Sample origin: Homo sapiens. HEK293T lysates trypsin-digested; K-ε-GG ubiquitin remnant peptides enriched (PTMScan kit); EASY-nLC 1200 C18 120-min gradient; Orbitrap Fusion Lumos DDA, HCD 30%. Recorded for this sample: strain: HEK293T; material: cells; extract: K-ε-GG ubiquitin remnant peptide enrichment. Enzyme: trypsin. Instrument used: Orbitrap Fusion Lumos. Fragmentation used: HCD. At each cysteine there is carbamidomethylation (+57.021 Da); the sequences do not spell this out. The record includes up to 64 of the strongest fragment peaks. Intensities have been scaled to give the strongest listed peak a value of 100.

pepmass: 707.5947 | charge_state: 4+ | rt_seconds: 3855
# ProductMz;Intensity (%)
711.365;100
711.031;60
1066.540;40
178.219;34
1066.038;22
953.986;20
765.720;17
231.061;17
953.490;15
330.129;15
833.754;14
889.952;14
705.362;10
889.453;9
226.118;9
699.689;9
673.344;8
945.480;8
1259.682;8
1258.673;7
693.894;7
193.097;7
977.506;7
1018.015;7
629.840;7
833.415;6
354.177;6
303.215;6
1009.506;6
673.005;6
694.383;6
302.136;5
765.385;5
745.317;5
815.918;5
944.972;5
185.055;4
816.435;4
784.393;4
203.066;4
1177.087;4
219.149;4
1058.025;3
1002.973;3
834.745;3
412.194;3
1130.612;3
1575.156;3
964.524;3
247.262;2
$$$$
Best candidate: DDVFGYPQQFEDKPALSK[GG]TEDRK, highly likely, 95%
PTMs: a diglycine remnant of ubiquitin on K18; Formula: C124H187N33O43; Matched intensity: 72%; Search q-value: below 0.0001; Protein's organism: Homo sapiens; Order taken from the database: P7-Q8, E11-D12, P14-L16, S17-D21, R22-K23
Fragment annotation:
| m/z | ion |
|---|---|
| 203.066 | a2+ |
| 231.061 | b2+ |
| 302.136 | a3+ |
| 303.215 | y2+ |
| 330.129 | b3+ |
| 354.177 | internal PQQ |
| 629.840 | y10++ |
| 693.894 | y11++ |
| 711.031 | y17+++ |
| 711.365 | y17+++ isotope |
| 745.317 | internal PQQFED |
| 765.385 | y18+++ |
| 784.393 | y19+++ |
| 815.918 | y13++ |
| 833.415 | y20+++ |
| 833.754 | y20+++ isotope |
| 889.453 | y14++ |
| 889.952 | y14++ isotope |
| 944.972 | y15-NH3++ |
| 945.480 | y15-NH3++ isotope |
| 953.490 | y15++ |
| 953.986 | y15++ isotope |
| 977.506 | y7+ |
| 1066.038 | y17++ |
| 1066.540 | y17++ isotope |
| 1258.673 | y10+ |
| 1259.682 | y10+ isotope |